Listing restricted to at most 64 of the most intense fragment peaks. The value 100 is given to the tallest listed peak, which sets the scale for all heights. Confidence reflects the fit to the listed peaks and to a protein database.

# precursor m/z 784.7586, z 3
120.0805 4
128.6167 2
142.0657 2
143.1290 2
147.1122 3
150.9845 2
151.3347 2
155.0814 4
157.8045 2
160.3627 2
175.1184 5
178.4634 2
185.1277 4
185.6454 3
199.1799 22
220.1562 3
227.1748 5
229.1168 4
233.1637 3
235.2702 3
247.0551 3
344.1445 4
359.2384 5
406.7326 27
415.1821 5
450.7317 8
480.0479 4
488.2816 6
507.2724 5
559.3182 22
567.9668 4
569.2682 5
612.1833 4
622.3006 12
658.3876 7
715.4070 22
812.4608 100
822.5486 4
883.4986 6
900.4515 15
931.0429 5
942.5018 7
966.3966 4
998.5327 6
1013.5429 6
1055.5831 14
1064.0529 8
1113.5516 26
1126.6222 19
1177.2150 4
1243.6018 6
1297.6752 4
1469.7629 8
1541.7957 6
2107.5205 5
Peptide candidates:
#1 LLPDRAEFLALDDAPGVAEAIR (prob. 0.99)
Monoisotopic mass: 2351.2485 Da
Mass error: +2.3 ppm
Cleavages seen: 14 of 21
From protein: Methylthioribose-1-phosphate isomerase (mtnA, A0A2K8U951)
Taxon: Candidatus Thiodictyon
Precursor neutral mass: 2351.254 Da
Order taken from the database: P3-F8, A20-I21
Annotated peaks: y1+ at 175.1184; y3+ at 359.2384; y4+ at 488.2816; y5+ at 559.3182; y6+ at 658.3876; y7+ at 715.4070; y8+ at 812.4608; y8++ at 406.7326; y9+ at 883.4986; y10+ at 998.5327; y11+ at 1113.5516; y13+ at 1297.6752; b2+ at 227.1748; b8+ at 942.5018; b9+ at 1055.5831; b10+ at 1126.6222; b13+ at 1469.7629; a2+ at 199.1799; internal PG at 155.0814; internal LA at 185.1277; internal LD at 229.1168; internal LDD at 344.1445; internal ALDD at 415.1821; internal PDRAE at 569.2682; immonium F at 120.0805

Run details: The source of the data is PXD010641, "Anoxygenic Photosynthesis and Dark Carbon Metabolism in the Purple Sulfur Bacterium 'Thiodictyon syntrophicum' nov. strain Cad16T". Biological source: Candidatus Thiodictyon syntrophicum str. Cad16. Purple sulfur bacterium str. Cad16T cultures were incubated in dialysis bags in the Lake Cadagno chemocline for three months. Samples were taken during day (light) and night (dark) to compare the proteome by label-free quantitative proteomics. Sample details: strain: Cad16T; genome: GCA_002813775.1; material: cells from in situ dialysis bag culture; medium: autotrophic Pfennig's medium II; setting: Lake Cadagno chemocline, in situ. Protease for the digest: trypsin. The fragmentation method was HCD, and the measurements were made on Q Exactive.